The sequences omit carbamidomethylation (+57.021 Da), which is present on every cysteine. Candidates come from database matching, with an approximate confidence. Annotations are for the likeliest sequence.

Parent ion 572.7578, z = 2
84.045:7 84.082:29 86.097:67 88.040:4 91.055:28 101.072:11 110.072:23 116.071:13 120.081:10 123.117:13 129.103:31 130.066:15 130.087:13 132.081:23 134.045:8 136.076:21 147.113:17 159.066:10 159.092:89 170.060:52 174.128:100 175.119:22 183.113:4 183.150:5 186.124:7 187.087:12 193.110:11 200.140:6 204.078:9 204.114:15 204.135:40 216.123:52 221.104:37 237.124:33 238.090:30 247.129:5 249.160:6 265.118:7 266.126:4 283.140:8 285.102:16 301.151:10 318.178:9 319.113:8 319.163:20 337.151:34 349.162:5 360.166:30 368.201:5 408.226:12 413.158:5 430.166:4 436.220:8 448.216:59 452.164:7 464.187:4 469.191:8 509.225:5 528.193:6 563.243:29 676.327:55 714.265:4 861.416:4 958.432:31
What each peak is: 147.113 -> y1, 204.135 -> y2, 318.178 -> y3, 285.102 -> b2, 413.158 -> b3, 528.193 -> b4, 714.265 -> b5, 129.103 -> y1-H2O, 130.087 -> y1-NH3, 186.124 -> y2-H2O, 301.151 -> y3-NH3, 221.104 -> b2-CH4SO, 349.162 -> b3-CH4SO, 464.187 -> b4-CH4SO, 84.045 -> Imm-Q-NH3, 84.082 -> Imm-K-NH3, 86.097 -> Imm-L/I, 88.040 -> Imm-D, 101.072 -> Imm-Q, 110.072 -> Imm-H, 159.092 -> Imm-W
Shortlist:
1. M(+15.99)HQDWLNGK (fair, 80%)

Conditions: Cleaved with trypsin. The measurements used Q Exactive HF as the mass spectrometer and HCD for fragmentation.